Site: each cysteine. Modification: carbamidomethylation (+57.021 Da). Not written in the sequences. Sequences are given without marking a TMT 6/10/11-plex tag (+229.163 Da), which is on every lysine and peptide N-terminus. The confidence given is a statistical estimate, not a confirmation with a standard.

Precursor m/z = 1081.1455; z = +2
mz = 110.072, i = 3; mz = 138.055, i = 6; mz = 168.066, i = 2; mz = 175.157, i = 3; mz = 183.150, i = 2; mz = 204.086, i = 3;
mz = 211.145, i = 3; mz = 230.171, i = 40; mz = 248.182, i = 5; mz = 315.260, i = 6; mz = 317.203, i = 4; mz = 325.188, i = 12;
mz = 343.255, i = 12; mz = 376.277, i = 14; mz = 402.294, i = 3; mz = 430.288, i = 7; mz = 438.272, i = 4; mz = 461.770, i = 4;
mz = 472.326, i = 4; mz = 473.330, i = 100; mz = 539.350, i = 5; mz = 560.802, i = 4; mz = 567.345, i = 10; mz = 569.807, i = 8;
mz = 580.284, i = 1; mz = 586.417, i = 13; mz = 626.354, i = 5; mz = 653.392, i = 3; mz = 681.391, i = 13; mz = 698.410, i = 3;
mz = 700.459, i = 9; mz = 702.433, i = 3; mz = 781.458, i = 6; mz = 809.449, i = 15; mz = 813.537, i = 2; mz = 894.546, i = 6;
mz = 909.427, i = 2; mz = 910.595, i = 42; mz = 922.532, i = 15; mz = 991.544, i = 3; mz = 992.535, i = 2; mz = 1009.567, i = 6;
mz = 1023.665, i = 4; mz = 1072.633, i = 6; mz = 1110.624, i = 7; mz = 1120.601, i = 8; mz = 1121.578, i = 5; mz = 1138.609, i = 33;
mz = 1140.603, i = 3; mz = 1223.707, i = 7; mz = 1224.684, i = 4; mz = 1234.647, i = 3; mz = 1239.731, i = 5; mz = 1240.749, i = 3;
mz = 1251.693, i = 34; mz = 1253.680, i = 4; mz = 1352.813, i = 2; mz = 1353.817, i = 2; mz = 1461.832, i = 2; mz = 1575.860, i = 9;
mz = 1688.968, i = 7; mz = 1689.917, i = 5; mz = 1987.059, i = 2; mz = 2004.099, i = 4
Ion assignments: 376.277 is y1, 473.330 is y2, 586.417 is y3, 700.459 is y4, 813.537 is y5, 910.595 is y6, 343.255 is b1, 430.288 is b2, 567.345 is b3, 681.391 is b4, 809.449 is b5, 922.532 is b6, 1009.567 is b7, 1138.609 is b8, 569.807 is b8++, 1251.693 is b9, 626.354 is b9++, 1461.832 is b11, 1575.860 is b12, 1688.968 is b13, 991.544 is b7-H2O, 992.535 is b7-NH3, 1120.601 is b8-H2O, 1121.578 is b8-NH3, 560.802 is b8-H2O++, 315.260 is a1, 402.294 is a2, 539.350 is a3, 653.392 is a4, 781.458 is a5, 1072.633 is p-NH3++, 183.150 is int(IP-CO), 211.145 is int(IP), 325.188 is int(PLN), 438.272 is int(IPLN), 110.072 is immonium H, 230.171 is whole tag
Top hit: LSHNQLSEIPLNLPK (confidence 99%)
Chemical formula: C92[13C]8H167N23[15N]2O27
Monoisotopic mass: 2160.2672 Da
Precursor error: +4.3 ppm
Share of listed intensity explained: 82%
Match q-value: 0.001
Protein's organism: Homo sapiens
Measured neutral mass: 2160.276 Da
Cleavage: one end was not made by the enzyme

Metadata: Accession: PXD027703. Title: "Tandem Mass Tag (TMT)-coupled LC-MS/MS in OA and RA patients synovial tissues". Origin (species): Homo sapiens. Experimental condition: run type: fraction series; material: synovial tissue; mixed groups: rheumatoid arthritis pools and osteoarthritis pools; extract: high pH reversed-phase peptide fraction. Proteins were proteolysed with trypsin. Acquisition details: instrument Q Exactive, fragmentation HCD.